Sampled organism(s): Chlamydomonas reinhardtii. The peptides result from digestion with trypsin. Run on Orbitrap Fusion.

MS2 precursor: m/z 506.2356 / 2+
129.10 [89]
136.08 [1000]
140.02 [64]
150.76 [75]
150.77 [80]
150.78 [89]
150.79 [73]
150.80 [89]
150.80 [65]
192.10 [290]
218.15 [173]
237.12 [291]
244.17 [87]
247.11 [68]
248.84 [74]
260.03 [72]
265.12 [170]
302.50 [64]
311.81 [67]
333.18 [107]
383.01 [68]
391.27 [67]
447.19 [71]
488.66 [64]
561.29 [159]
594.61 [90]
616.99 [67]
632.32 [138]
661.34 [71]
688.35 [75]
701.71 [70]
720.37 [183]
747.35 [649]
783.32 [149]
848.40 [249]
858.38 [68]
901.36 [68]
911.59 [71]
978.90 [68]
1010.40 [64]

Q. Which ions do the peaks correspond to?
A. y2 (218.15); y3 (333.18); y5 (561.29); y6 (632.32); y7 (747.35); y8 (848.40); b2 (265.12); y1-H2O (129.10); b2-H2O (247.11); a2 (237.12); imm(Y) (136.08)

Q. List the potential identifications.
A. YTDALDDAK, 99%